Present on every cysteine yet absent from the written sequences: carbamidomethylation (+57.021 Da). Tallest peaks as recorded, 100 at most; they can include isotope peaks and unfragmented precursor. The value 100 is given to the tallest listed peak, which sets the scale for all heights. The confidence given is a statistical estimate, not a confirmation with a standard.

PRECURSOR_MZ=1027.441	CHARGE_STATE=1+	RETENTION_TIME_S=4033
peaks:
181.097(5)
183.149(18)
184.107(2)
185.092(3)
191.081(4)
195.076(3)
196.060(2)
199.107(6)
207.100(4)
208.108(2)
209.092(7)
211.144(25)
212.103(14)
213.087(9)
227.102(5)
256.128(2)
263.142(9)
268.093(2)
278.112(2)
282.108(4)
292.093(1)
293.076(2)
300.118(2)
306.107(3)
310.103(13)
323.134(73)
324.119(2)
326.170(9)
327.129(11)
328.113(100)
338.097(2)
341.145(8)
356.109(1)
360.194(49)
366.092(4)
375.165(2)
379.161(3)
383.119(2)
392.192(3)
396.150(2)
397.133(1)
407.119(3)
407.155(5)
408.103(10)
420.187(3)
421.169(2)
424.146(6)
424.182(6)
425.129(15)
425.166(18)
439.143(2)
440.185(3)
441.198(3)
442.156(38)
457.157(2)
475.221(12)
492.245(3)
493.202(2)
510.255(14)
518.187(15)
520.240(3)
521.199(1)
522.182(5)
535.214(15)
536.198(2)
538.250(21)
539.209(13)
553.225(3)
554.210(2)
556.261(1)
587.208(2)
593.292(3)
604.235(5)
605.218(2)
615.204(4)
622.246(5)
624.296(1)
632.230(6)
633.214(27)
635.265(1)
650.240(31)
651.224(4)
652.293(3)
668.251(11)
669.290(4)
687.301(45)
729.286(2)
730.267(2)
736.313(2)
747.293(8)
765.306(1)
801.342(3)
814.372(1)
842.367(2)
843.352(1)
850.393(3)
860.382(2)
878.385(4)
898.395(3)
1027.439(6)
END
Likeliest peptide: EPNPDDPLM
Confidence: 0.99
Runners-up: none found
Calculated mass: 1026.4328 Da
Cleavages seen: 7 of 8
Protein match: Ubiquitin-conjugating enzyme E2 T (UBE2T, Q9NPD8)
Neutral mass: 1026.434 Da
Order taken from the database: P4-D5
Peak identities: a2 199.107, b2 227.102, y2 263.142, internal DPL 326.170, internal NPD 327.129, internal PDD 328.113, b3 341.145, y3 360.194, b4-H2O 420.187, b4-NH3 421.169, internal PNPD 424.182, internal PDDP 425.166, internal DDPL 441.198, internal NPDD 442.156, y4 475.221, b5-H2O 535.214, b5-NH3 536.198, internal PDDPL 538.250, internal PNPDD 539.209, b5 553.225, b6-H2O 650.240, b6-NH3 651.224, b6 668.251, y6-H2O 669.290, y6 687.301, b7-H2O 747.293, b7 765.306, y7 801.342, a8 850.393, b8-H2O 860.382, b8 878.385, y8 898.395, precursor 1027.439

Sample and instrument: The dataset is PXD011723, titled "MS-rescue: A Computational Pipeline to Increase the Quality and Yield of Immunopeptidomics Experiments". The material is from Homo sapiens. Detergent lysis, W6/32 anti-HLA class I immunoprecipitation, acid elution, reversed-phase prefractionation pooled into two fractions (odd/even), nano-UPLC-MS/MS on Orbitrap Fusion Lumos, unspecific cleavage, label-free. These are peptides measured without any protease digest. MS/MS acquired on Orbitrap Fusion Lumos.